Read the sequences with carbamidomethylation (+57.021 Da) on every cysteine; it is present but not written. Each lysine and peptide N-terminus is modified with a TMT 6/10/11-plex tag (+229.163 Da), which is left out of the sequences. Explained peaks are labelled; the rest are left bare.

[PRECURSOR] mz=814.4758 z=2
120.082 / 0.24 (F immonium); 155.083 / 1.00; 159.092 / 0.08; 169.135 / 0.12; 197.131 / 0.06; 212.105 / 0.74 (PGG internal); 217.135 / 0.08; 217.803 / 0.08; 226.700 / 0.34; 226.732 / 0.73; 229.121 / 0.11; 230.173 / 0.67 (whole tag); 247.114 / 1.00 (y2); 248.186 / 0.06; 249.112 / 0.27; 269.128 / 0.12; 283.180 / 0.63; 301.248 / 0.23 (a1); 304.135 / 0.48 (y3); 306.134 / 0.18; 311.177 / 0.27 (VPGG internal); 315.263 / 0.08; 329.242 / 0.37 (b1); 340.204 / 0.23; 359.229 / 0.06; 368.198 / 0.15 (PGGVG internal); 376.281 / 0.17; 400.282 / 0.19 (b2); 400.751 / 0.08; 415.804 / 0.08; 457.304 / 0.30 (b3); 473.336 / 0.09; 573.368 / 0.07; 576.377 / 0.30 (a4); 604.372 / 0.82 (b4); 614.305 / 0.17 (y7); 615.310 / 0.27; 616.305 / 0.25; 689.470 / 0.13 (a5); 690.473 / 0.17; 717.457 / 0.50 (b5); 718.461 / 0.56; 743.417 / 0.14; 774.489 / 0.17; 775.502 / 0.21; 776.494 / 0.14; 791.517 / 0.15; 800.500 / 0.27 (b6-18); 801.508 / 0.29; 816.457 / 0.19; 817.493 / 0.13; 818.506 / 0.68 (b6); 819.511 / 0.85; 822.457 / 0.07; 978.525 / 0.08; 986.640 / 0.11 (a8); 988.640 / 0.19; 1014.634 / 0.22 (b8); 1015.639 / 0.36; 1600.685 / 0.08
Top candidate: VAGFITPVPGGVGPM
Estimated confidence: 0.99
Modifications: only the fixed ones | Formula: C73[13C]4H123N16[15N]O19S | Calculated mass: 1626.9006 Da | Mass error: +22.4 ppm | Explained intensity: 47% | Precursor neutral mass: 1626.937 Da | Peptide ends: one end was not made by the enzyme | Residues the ladder does not order: P7-V8, P9-V12, P14-M15

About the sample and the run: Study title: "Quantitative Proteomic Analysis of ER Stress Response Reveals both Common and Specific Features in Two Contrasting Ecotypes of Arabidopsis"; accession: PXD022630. Taxon: Arabidopsis thaliana. Recorded for this sample: material: whole seedlings. Digestion was done with trypsin. Spectra were acquired by HCD fragmentation; the instrument was Q Exactive.